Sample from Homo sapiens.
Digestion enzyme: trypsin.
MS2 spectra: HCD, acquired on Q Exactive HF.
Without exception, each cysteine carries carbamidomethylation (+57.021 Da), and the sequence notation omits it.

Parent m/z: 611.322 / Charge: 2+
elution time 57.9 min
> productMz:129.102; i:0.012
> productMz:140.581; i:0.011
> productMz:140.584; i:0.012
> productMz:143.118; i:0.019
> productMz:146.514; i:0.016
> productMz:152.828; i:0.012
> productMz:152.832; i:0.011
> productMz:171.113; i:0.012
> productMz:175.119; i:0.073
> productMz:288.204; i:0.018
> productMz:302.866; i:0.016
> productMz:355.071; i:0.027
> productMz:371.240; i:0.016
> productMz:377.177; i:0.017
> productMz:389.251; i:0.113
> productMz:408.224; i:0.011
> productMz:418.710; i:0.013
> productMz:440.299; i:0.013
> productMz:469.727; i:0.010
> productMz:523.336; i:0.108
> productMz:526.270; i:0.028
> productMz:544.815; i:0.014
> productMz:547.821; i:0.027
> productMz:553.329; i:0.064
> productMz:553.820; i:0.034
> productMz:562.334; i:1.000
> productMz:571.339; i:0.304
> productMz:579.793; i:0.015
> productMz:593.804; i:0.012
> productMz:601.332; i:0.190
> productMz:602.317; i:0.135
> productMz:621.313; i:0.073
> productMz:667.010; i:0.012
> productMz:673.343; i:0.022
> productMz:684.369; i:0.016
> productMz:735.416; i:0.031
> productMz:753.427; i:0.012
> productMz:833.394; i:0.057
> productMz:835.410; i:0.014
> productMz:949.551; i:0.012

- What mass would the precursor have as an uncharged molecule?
  1220.629 Da, where the mass equals 2 times (m/z − 1.00728).

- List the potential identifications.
  GILRT[+79.9663]PDTIR 0.99

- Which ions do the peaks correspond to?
  143.12 a2, 171.11 b2, 175.12 y1, 288.20 y2, 371.24 y3-H2O, 389.25 y3, 440.30 b4, 469.73 y7 2+, 523.34 b5-H3PO4, 526.27 y8 2+, 562.33 p-H3PO4 2+, 601.33 y5, 602.32 p-H2O 2+, 621.31 b5, 684.37 y6-H3PO4, 735.42 b7-H3PO4, 833.39 b7, 949.55 b9-H3PO4

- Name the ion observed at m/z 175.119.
  What appears at m/z 175.119 is y1, namely the last residue (R), charge 1+.

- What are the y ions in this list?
  y1, y2, y3, y5, y7 and y8.

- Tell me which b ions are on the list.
  b2, b4, b5 and b7.

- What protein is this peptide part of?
  Clathrin heavy chain 1 (CLTC, Q00610), residues 390 to 399.